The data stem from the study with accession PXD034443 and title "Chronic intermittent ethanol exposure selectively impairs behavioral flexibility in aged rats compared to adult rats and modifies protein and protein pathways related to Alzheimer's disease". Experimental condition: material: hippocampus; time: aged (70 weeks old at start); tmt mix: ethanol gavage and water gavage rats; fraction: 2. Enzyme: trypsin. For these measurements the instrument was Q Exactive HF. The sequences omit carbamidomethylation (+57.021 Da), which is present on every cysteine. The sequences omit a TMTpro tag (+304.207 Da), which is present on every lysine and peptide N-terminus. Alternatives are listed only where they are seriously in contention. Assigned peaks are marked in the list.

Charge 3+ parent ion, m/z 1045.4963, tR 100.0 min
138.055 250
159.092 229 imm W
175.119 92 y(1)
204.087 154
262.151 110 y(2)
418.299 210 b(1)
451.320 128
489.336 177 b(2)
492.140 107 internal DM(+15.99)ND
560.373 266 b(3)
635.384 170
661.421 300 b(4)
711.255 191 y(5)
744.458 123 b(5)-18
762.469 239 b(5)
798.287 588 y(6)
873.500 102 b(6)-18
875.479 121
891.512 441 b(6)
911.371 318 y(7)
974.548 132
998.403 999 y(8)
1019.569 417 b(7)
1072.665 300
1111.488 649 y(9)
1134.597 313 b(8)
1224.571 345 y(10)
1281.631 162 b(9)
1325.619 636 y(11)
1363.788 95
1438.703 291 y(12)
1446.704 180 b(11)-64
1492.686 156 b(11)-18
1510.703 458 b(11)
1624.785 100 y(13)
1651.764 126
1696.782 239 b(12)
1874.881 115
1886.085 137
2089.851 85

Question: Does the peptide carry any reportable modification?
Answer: Yes - oxidation on M9.

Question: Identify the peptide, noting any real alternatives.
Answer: LAATTEQDM(+15.99)NDWLTLLSLSCCESR
Certainty: 99%

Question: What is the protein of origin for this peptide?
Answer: Tectonin beta-propeller repeat-containing protein 1 (Tecpr1, Q3ZBA0), residues 702 to 725.

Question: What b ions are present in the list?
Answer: b1, b2, b3, b4, b5, b6, b7, b8, b9, b11 and b12.

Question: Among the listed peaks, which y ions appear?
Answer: y1, y2, y5, y6, y7, y8, y9, y10, y11, y12 and y13.

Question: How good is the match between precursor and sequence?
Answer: That is an error of -0.6 ppm, since the calculated m/z is 1045.4970.